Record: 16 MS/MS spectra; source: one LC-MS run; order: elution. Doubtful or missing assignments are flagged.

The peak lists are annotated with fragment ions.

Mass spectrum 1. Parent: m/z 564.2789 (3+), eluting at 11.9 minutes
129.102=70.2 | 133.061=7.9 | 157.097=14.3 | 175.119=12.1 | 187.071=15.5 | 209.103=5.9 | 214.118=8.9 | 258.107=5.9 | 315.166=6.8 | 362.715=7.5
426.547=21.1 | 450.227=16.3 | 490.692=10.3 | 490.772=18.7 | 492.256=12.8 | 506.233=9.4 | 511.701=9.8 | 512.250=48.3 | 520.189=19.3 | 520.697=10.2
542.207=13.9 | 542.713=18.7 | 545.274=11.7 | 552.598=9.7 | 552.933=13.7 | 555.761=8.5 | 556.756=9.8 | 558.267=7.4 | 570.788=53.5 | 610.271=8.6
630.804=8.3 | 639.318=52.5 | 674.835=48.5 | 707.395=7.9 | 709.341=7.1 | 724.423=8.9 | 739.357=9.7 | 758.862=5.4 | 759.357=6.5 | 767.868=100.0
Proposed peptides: none found

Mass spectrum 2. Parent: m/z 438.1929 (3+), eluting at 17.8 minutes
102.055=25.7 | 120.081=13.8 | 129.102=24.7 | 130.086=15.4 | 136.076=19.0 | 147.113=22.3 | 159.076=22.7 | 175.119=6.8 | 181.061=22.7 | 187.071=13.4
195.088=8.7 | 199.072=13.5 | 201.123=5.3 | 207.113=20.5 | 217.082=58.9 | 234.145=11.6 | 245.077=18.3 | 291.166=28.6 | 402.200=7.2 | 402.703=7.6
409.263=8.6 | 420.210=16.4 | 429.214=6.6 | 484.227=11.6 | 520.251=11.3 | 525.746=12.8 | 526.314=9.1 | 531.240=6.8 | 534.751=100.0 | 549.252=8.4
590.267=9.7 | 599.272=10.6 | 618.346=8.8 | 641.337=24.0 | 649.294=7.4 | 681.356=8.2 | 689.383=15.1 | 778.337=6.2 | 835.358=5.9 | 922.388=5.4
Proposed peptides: no reliable match

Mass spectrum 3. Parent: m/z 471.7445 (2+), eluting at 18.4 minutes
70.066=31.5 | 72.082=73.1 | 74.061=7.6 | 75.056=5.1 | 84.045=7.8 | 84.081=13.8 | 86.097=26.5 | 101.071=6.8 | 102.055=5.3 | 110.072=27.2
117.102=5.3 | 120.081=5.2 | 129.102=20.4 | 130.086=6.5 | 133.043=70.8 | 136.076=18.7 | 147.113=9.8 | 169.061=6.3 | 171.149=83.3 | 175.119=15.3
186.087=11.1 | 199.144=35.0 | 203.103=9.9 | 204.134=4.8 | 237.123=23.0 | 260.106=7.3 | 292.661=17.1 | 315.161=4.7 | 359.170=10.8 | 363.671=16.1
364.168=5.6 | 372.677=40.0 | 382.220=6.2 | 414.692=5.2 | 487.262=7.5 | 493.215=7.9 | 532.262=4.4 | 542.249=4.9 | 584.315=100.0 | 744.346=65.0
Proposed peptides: unassigned

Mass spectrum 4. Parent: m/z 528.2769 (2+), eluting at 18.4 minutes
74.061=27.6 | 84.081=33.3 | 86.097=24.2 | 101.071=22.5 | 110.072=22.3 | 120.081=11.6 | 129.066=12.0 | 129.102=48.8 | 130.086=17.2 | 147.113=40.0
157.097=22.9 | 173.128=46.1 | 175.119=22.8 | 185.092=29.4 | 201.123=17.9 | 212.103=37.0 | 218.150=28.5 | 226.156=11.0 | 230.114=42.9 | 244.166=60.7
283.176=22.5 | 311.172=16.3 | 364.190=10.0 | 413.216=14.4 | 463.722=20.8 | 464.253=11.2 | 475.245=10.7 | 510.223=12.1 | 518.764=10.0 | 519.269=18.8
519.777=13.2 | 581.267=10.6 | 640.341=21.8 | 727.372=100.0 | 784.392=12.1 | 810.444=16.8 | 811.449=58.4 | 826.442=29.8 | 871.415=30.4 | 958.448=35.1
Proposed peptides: no confident match

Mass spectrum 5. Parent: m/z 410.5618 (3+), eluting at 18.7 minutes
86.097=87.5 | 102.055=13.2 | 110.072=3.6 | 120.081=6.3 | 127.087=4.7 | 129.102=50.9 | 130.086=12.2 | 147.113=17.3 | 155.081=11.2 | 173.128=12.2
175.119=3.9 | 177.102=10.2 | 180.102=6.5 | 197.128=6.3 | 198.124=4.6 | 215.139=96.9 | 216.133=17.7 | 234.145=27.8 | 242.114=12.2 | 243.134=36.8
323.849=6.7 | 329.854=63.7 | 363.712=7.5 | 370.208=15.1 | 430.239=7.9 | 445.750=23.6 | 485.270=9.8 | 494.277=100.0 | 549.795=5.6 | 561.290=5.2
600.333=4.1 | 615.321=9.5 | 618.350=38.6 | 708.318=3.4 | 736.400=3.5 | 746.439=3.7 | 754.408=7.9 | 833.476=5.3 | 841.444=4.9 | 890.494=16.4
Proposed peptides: unidentified

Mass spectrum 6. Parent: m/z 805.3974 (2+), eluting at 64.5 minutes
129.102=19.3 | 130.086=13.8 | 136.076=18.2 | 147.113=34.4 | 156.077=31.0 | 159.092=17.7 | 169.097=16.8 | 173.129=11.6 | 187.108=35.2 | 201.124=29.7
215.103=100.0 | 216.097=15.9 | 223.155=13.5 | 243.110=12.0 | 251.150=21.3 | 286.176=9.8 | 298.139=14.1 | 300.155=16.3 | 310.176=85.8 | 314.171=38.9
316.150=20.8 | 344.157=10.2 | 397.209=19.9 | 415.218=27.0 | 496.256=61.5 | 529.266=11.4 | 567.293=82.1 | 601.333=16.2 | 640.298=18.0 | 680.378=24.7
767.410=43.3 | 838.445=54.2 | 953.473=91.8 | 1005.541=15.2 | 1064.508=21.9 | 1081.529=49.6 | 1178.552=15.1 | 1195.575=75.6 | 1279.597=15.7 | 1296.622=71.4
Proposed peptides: no peptide assigned

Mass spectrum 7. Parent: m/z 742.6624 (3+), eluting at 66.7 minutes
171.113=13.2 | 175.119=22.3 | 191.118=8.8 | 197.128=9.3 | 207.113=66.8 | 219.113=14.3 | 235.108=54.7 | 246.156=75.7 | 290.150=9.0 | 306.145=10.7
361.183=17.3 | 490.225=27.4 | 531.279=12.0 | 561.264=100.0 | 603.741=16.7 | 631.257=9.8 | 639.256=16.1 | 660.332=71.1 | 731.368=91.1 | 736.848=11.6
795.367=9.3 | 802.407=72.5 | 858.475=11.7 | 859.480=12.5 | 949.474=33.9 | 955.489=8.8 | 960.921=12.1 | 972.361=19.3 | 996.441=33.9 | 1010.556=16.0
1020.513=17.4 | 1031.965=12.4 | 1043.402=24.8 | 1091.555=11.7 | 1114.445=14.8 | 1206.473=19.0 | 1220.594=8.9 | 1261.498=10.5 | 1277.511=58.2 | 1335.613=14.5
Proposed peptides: no peptide assigned

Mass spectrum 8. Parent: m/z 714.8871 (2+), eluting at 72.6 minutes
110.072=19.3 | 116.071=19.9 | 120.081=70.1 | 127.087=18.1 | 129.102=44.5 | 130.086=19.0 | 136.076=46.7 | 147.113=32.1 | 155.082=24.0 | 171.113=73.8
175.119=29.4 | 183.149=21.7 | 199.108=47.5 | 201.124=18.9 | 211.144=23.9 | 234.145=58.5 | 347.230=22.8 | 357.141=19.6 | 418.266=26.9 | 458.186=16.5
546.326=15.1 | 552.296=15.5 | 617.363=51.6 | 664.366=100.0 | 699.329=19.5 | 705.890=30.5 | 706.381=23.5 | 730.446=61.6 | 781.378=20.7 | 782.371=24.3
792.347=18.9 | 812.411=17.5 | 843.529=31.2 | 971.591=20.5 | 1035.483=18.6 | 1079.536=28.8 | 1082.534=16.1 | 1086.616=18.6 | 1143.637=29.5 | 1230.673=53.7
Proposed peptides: no confident match

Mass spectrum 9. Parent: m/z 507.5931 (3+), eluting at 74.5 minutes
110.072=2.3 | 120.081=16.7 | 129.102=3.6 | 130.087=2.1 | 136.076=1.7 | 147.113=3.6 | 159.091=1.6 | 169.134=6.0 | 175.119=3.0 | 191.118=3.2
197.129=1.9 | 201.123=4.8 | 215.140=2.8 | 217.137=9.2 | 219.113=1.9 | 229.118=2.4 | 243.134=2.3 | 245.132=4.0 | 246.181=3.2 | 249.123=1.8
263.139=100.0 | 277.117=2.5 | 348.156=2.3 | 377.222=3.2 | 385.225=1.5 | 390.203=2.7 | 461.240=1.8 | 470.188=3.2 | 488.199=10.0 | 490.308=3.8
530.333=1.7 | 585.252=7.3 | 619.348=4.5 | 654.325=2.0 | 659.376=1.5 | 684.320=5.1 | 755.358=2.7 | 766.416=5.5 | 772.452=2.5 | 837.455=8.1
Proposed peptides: none found

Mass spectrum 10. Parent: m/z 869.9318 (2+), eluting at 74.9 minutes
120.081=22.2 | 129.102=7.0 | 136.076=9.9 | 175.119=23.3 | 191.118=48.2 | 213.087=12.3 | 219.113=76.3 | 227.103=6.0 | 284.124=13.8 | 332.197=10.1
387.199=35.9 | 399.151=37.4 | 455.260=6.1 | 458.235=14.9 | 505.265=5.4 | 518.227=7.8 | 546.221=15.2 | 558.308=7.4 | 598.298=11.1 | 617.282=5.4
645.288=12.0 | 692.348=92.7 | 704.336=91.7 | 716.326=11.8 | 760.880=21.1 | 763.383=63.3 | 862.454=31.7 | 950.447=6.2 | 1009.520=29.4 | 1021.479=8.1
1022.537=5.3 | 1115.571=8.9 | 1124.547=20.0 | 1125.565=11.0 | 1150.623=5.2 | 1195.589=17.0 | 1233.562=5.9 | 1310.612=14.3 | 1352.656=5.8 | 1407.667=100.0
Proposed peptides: not identified

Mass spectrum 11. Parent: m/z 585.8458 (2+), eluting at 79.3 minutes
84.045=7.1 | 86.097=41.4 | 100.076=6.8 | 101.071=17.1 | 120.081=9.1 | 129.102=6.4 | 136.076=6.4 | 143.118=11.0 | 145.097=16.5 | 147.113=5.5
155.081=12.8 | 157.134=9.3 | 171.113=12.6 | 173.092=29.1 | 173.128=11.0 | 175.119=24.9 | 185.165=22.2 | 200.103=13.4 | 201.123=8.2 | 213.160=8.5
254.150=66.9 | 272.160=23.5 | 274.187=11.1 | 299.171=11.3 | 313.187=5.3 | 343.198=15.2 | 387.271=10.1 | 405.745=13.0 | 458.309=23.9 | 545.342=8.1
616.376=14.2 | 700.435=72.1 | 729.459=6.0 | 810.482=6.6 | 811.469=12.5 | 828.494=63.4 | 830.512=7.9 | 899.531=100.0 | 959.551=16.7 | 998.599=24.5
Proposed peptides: no confident match

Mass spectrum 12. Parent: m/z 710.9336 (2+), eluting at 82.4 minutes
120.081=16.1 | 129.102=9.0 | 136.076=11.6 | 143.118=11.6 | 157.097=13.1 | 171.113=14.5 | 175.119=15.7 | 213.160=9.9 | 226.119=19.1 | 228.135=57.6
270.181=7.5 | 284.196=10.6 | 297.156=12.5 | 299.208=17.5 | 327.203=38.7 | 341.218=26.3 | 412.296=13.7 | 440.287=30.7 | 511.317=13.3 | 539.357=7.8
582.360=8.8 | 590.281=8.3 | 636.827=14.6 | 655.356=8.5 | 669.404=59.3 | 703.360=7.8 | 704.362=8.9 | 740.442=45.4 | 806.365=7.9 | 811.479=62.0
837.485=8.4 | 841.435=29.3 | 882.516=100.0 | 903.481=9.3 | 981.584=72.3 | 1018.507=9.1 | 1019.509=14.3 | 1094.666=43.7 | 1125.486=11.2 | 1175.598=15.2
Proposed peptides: no peptide assigned

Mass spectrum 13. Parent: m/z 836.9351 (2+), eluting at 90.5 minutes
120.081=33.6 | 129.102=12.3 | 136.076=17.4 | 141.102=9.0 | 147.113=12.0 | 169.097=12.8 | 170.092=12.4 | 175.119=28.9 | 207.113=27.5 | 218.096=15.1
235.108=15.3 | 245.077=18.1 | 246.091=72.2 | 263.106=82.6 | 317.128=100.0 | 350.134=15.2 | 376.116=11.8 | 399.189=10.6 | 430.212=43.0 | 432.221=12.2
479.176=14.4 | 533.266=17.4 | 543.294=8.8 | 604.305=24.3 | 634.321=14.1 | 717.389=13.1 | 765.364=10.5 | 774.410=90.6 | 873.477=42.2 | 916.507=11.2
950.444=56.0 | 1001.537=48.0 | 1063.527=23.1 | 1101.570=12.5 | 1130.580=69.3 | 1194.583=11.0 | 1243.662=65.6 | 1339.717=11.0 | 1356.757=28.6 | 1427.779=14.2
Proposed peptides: unassigned

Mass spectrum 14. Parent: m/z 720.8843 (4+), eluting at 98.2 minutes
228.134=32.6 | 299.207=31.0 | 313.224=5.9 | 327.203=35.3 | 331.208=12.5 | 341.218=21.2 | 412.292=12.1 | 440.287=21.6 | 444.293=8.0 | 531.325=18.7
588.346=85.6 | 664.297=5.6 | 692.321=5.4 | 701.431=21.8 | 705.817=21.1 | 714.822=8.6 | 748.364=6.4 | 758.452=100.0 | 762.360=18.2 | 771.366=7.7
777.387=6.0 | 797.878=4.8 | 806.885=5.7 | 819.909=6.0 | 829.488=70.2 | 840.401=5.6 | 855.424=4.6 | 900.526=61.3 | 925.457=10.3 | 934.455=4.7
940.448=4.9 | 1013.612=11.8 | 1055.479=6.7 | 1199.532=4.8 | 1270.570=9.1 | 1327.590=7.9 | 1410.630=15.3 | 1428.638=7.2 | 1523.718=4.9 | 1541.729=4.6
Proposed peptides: unassigned

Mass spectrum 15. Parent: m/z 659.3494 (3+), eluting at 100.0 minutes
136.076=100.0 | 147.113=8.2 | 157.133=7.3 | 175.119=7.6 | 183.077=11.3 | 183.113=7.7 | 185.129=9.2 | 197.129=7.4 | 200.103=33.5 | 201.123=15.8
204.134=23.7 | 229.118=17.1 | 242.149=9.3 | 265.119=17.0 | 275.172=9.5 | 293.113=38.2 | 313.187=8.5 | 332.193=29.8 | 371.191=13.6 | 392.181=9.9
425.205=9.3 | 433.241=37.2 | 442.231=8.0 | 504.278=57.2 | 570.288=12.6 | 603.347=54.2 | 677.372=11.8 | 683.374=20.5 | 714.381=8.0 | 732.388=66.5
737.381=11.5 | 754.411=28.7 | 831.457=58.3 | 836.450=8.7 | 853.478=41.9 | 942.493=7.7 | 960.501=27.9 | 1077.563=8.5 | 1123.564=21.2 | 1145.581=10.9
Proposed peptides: not identified

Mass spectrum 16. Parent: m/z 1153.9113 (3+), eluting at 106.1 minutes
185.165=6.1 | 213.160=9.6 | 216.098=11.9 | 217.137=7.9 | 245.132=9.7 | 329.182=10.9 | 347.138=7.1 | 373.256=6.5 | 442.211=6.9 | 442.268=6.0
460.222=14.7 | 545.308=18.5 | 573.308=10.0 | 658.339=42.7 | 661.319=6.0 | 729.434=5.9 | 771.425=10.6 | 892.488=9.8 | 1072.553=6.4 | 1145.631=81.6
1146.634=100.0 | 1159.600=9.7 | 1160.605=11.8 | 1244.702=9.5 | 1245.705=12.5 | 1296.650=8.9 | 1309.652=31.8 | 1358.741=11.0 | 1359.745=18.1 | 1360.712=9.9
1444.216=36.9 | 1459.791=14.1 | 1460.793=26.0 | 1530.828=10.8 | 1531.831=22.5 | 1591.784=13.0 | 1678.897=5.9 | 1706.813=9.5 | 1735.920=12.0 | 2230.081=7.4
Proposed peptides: not identified
Some peaks fit a peptide that may have been co-isolated: IVIDEGFATNVPGVYAIGDVVR [z=2] - 213.160 b2; 373.256 y3; 545.308 y5; 892.488 y8; 1145.631 y11; 1159.600 b11; 1244.702 y12; 1358.741 y13; 1459.791 y14; 1530.828 y15

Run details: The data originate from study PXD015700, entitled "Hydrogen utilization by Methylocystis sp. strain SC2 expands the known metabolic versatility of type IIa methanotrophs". Taxon: Methylocystis hydrogenophila. Cell pellets lysed by sonication in 2% sodium deoxycholate with TCEP at 95 °C, alkylated with iodoacetamide, digested with LysC and trypsin, SDC removed with TFA, C18 desalted; label-free LC-MS/MS on Q Exactive. Recorded for this sample: strain: SC2; material: cells. Proteins were subjected to digestion with trypsin. Mass spectrometer: Q Exactive.